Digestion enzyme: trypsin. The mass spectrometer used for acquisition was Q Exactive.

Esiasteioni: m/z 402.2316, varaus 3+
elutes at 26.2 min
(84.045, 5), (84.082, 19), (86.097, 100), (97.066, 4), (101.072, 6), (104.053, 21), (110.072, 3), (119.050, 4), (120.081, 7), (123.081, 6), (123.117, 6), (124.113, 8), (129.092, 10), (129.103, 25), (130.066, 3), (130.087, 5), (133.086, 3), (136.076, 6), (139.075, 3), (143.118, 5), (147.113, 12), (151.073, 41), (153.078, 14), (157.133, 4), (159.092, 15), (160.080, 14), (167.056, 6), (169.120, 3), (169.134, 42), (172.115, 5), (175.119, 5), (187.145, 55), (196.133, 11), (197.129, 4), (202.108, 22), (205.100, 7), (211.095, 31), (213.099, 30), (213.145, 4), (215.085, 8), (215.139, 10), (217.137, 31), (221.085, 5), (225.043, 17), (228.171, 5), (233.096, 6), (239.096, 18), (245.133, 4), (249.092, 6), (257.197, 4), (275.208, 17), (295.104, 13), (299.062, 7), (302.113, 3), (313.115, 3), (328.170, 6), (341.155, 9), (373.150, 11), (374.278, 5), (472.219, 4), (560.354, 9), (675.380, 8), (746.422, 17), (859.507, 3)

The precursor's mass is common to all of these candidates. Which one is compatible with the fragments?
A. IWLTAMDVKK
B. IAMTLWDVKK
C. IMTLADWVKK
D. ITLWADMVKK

Option C. Matches (b and y ions) = 3 for A, 4 for B, 8 for C and 4 for D.

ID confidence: high, 99%
Interpreted peaks: y1 at 147.11; y2 at 275.21; y3 at 374.28; y4 at 560.35; y5 at 675.38; y6 at 746.42; y7 at 859.51; b2 at 245.13; y1-H2O at 129.10; y1-NH3 at 130.09; y2-H2O at 257.20; b3-H2O at 328.17; a2 at 217.14; int. ADW at 373.15; int. ADWV at 472.22; Imm-K-NH3 at 84.08; Imm-L/I at 86.10; Imm-M at 104.05; Imm-W at 159.09